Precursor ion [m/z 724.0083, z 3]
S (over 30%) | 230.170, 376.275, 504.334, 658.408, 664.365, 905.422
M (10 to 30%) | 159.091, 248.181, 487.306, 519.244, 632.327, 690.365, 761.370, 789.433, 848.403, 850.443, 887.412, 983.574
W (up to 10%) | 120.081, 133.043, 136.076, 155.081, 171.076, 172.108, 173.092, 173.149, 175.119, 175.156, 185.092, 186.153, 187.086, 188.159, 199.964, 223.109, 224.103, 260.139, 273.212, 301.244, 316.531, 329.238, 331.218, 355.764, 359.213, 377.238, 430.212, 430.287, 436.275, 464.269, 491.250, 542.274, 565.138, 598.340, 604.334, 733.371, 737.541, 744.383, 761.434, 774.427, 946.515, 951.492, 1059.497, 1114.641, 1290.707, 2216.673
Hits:
  [+229.1629]-EC[+57.0215]IESGPGC[+57.0215]TWC[+57.0215]QK[+229.1629] (confidence 0.99)
Modifications: a TMT 6/10/11-plex tag on the N-terminus, carbamidomethylation on C2, carbamidomethylation on C9, carbamidomethylation on C12 and a TMT 6/10/11-plex tag on K14
Formula: C85[13C]8H146N22[15N]2O29S3
Theoretical neutral mass: 2169.0059 Da
Precursor mass error: -1.3 ppm
Bond coverage: 12 of 13
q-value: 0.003
Protein match: Integrin beta-2 (ITGB2, P05107)
Precursor neutral mass: 2169.003 Da
Stretches of unproven order: P7-G8
Identified fragments: 376.28: y1 | 504.33: y2 | 664.37: y3 | 850.44: y4 | 951.49: y5 | 359.21: b1 | 519.24: b2 | 632.33: b3 | 761.37: b4 | 848.40: b5 | 905.42: b6 | 1059.50: b8 | 487.31: y2-NH3 | 887.41: b6-H2O | 331.22: a1 | 491.25: a2 | 604.33: a3 | 733.37: a4 | 155.08: internal-GP | 133.04: immonium C(cam) | 159.09: immonium W | 230.17: cleaved tag

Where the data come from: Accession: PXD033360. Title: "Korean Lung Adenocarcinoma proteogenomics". The material is from Homo sapiens. Recorded for this sample: material: lung tissue; clinical group: never-smoker lung adenocarcinoma without EGFR or ALK alteration; extract: tryptic peptides, high-pH reversed-phase fraction, global proteome; fraction: 7. Cleavage enzyme: trypsin. Recorded with HCD fragmentation (instrument: Q Exactive).